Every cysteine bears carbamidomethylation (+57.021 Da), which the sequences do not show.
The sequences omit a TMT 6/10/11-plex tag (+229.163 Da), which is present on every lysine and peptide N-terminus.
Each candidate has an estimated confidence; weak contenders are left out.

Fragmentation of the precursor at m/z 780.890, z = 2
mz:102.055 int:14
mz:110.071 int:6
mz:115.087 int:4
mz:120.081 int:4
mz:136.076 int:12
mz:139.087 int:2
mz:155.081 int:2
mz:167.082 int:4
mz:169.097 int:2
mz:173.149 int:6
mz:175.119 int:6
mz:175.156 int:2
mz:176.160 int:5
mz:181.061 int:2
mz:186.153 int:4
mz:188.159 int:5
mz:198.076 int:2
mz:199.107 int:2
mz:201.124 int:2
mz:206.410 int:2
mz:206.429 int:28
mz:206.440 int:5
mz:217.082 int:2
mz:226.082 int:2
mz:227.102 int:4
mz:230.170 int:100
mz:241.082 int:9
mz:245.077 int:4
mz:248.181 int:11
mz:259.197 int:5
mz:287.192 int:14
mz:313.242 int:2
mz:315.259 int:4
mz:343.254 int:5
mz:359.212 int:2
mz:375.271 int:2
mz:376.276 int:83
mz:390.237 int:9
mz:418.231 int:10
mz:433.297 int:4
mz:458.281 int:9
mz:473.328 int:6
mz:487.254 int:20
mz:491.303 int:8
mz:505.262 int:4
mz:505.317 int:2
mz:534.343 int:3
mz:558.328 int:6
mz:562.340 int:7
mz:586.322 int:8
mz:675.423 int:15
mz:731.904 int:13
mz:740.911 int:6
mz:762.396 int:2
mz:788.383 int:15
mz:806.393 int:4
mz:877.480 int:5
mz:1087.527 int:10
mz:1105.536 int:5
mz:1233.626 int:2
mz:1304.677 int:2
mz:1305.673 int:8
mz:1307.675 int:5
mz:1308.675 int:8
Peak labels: y1 at 376.276 | y2 at 491.303 | y3 at 562.340 | y4 at 675.423 | y6 at 877.480 | b1 at 287.192 | b2 at 418.231 | b3-H3PO4 at 487.254 | b4-H3PO4 at 586.322 | b6-H3PO4 at 788.383 | b9-H3PO4 at 1087.527 | a1 at 259.197 | a2 at 390.237 | parent-H3PO4^2+ at 731.904 | tag ion at 230.170
Possible identities: {"GMS(ph)VSDLADK": "fairly confident", "GMSVS(ph)DLADK": "doubtful"}
PTMs: phosphorylation on S3
Chemical formula: C57[13C]8H112N13[15N]2O24PS
Calculated mass: 1559.7672 Da
Protein: MICOS complex subunit MIC60 (IMMT, Q16891)
Protein positions: 386-395
Order not fixed by the main ion series: S3-V4, S5-D6

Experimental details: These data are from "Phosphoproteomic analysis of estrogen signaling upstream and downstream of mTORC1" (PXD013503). Taxonomy: Homo sapiens. Sample conditions: strain: MCF-7; material: cells; mixed conditions: estrogen; estrogen plus rapamycin. Mass spectrometer used: Q Exactive.